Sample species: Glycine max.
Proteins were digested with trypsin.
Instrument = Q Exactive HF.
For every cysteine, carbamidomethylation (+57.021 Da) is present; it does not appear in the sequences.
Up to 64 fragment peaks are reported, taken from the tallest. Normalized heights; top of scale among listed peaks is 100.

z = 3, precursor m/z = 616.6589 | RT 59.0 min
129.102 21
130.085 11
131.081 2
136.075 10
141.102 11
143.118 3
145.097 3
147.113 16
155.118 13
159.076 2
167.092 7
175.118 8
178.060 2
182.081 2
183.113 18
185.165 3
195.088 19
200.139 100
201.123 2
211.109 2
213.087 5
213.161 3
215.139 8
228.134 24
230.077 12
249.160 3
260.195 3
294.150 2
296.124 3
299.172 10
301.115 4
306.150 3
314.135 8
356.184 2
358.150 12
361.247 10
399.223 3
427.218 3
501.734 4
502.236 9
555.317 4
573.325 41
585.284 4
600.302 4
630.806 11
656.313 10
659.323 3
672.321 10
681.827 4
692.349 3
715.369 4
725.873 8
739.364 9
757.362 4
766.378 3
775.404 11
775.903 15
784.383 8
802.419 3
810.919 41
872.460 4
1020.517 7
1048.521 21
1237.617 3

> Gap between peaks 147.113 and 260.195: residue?
Measured gap 113.082 versus residue mass 113.084: a match to leucine or isoleucine (L/I).

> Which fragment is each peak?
{"129.10": "y1-18", "130.09": "y1-17", "147.11": "y1", "200.14": "a2", "211.11": "b2-17", "213.09": "internal PD", "215.14": "internal TL", "228.13": "b2", "260.20": "y2", "296.12": "internal PDT-18", "299.17": "b3", "314.14": "internal PDT", "361.25": "y3", "427.22": "internal PDTL", "555.32": "y5-18", "573.33": "y5", "725.87": "y13^2", "775.40": "y14^2", "775.90": "y14^2 M+1", "802.42": "y15-17^2", "810.92": "y15^2", "1020.52": "b10-17", "1237.62": "y11"}

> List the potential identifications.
{"NIAVGRPEEATHPDTLK": "secure"}